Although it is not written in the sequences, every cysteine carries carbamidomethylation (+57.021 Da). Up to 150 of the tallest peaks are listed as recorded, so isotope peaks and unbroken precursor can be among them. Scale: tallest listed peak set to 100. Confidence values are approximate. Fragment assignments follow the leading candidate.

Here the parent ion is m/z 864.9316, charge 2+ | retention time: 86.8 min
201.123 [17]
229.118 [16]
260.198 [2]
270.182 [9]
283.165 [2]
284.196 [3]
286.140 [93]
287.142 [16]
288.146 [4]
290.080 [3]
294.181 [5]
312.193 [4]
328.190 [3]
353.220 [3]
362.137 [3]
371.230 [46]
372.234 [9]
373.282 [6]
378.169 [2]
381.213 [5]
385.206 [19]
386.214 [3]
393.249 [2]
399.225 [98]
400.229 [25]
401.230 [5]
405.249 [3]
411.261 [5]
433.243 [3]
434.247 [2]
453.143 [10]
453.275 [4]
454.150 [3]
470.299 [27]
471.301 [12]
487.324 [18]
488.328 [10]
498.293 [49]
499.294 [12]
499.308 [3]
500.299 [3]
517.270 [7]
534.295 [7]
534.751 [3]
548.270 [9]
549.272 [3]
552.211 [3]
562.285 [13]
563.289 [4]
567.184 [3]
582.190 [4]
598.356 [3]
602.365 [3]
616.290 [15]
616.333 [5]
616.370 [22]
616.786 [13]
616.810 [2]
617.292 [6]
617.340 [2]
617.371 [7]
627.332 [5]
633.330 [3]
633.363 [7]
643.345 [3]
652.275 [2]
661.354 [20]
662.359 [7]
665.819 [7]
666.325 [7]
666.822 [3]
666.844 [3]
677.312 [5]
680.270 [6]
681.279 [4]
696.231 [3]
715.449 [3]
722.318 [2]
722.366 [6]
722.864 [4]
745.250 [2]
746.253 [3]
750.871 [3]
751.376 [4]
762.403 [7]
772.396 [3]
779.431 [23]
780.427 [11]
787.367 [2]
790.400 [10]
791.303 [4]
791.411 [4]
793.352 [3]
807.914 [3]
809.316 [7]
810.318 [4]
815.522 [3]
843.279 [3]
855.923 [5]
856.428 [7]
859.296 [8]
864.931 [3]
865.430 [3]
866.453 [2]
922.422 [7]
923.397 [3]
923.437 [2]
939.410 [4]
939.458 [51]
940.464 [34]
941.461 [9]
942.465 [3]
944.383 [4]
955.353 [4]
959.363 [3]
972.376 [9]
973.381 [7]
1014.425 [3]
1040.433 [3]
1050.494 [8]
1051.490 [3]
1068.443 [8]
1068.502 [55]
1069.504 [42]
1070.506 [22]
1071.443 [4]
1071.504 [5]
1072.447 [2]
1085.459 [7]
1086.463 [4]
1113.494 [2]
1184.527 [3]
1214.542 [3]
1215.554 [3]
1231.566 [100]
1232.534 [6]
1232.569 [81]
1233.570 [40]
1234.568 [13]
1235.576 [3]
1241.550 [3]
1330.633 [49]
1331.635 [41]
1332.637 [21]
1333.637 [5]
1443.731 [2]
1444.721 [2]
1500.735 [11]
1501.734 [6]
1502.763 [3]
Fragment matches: 260.198 [y2 +IK] | 373.282 [y3 +L] | 487.324 [y4 +N] | 616.370 [y5 +E] | 779.431 [y6 +Y] | 939.458 [y7 +C] | 1068.502 [y8 +E] | 534.751 [y8++] | 1231.566 [y9 +Y] | 616.290 [y9++] | 1330.633 [y10 +V] | 665.819 [y10++] | 1443.731 [y11 +L] | 722.366 [y11++] | 1500.735 [y12 +G] | 750.871 [y12++] | 229.118 [b2 +DI] | 286.140 [b3 +G] | 399.225 [b4 +L] | 498.293 [b5 +V] | 661.354 [b6 +Y] | 790.400 [b7 +E] | 1113.494 [b9 +CY] | 470.299 [y4-NH3] | 598.356 [y5-H2O] | 762.403 [y6-NH3] | 922.422 [y7-NH3] | 1050.494 [y8-H2O] | 1214.542 [y9-NH3] | 381.213 [b4-H2O] | 643.345 [b6-H2O] | 772.396 [b7-H2O] | 201.123 [a2] | 371.230 [a4] | 633.363 [a6] | 855.923 [precursor-H2O++] | 856.428 [precursor-NH3++] | 864.931 [precursor++] | 270.182 [int(GLV)] | 284.196 [int(IGL)] | 290.080 [int(EC)] | 433.243 [int(GLVY)] | 453.143 [int(YEC)] | 552.211 [int(VYEC)] | 567.184 [int(CYEN)] | 582.190 [int(ECYE)] | 287.142 [b3 M+1] | 288.146 [b3 M+2] | 372.234 [a4 M+1] | 400.229 [b4 M+1] | 401.230 [b4 M+2] | 454.150 [int(YEC) M+1] | 471.301 [y4-NH3 M+1] | 488.328 [y4 M+1] | 499.294 [b5 M+1] | 500.299 [b5 M+2] | 616.786 [y9++ M+1] | 617.292 [y9++ M+2] | 662.359 [b6 M+1] | 666.325 [y10++ M+1] | 666.822 [y10++ M+2] | 722.864 [y11++ M+1] | 751.376 [y12++ M+1] | 780.427 [y6 M+1] | 791.411 [b7 M+1] | 865.430 [precursor++ M+1] | 940.464 [y7 M+1] | 941.461 [y7 M+2] | 942.465 [y7 M+3] | 1051.490 [y8-H2O M+1] | 1069.504 [y8 M+1] | 1070.506 [y8 M+2] | 1071.504 [y8 M+3] | 1215.554 [y9-NH3 M+1] | 1232.569 [y9 M+1] | 1233.570 [y9 M+2] | 1234.568 [y9 M+3] | 1331.635 [y10 M+1] | 1332.637 [y10 M+2] | 1333.637 [y10 M+3] | 1501.734 [y12 M+1]
Assignment: DIGLVYECYENLIK (0.99)
Monoisotopic mass: 1727.8440 Da; Precursor error: +2.7 ppm; Cleavages seen: 11 of 13; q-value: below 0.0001; Neutral mass: 1727.849 Da; Residues whose order the peaks leave open: D1-I2, I13-K14

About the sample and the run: The origin of the sample is Adineta vaga. The enzyme used for digestion was trypsin. Acquisition instrument: timsTOF Pro.